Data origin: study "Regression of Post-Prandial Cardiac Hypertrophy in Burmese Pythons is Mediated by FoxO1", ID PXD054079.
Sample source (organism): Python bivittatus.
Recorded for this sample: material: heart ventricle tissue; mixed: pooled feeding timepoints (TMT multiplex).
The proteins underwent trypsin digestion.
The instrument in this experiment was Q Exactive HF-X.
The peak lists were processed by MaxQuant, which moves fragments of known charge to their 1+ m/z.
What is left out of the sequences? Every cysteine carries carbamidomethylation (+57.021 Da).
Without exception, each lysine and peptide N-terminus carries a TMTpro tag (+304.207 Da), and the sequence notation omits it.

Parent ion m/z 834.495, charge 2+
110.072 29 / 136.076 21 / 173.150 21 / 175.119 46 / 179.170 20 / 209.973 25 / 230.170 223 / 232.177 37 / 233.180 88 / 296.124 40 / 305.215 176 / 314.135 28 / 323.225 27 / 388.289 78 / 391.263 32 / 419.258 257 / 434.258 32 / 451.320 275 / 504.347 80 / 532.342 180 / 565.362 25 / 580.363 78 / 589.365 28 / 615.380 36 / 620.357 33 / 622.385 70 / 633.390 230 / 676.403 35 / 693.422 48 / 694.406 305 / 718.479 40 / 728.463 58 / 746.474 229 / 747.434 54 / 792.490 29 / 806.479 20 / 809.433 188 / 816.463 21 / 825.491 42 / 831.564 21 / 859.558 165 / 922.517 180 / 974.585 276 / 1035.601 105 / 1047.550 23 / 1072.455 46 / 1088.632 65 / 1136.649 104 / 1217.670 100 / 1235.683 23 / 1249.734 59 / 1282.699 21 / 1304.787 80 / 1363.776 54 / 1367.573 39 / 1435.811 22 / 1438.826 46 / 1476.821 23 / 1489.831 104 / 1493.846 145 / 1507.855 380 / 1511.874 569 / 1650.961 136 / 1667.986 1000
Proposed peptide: NLTLLDNEK, secure, 99%
Chemical formula: C61[13C]14H128N14[15N]4O23; Bonds covered: 8 of 8; Taxon: Python bivittatus; Order not fixed by the main ion series: none
Fragment ions:
y1: 451.320
y2: 580.363
y3: 694.406
y4: 809.433
y5: 922.517
y6: 1035.601
y7: 1136.649
y8: 1249.734
b1: 419.258
b2: 532.342
b3: 633.390
b4: 746.474
b5: 859.558
b6: 974.585
b7: 1088.632
b8: 1217.670
b3-H2O: 615.380
b4-H2O: 728.463
a1: 391.263
a2: 504.347
a4: 718.479
a5: 831.564
parent-H2O++: 825.491
parent: 1667.986
tag ion: 305.215